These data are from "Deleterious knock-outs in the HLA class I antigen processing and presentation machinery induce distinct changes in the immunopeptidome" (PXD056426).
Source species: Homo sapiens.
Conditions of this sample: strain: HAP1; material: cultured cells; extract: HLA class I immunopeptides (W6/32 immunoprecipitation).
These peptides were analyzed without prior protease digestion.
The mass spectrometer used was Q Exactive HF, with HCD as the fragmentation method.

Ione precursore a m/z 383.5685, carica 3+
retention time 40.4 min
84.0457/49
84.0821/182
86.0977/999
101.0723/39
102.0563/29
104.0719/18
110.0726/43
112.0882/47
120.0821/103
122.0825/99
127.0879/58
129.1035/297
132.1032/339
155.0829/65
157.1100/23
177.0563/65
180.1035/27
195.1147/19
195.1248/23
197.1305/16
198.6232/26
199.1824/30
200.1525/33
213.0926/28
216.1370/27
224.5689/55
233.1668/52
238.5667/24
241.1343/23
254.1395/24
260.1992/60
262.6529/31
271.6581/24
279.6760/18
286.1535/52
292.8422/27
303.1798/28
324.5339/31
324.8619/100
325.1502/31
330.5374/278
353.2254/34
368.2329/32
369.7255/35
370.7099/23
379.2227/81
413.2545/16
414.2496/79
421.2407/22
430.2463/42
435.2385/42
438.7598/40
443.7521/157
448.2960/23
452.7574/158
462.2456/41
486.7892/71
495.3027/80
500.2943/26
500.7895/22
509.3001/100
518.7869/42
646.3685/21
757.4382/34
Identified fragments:
  132.1032 y1 +L
  286.1535 b2 +RE
  414.2496 b3 +K
  271.6581 b4^2 +Q
  757.4382 b6 +SK
  379.2227 b6^2
  452.7574 b7^2 +F
  509.3001 b8^2 +I
  198.6232 b3-H2O^2
  262.6529 b4-H2O^2
  370.7099 b6-NH3^2
  443.7521 b7-H2O^2
  500.2943 b8-H2O^2
  500.7895 b8-NH3^2
  216.1370 int SK
  84.0457 immonium E-H2O
  84.0821 immonium K-NH3
  86.0977 immonium L/I
  101.0723 immonium Q
  102.0563 immonium E
  112.0882 immonium R-NH3
  120.0821 immonium F
First choice: REKQSKFIL
Reliability: 0.99
Modifications: none
Molecular formula: C52H89N15O14
Precursor error: +10.7 ppm
Explained intensity: 55%
Backbone bonds with an ion: 6 of 8
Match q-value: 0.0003
Source protein: Aurora kinase A (AURKA, O14965)
Protein positions: 151-159
Protein's organism: Homo sapiens
Neutral mass: 1147.684 Da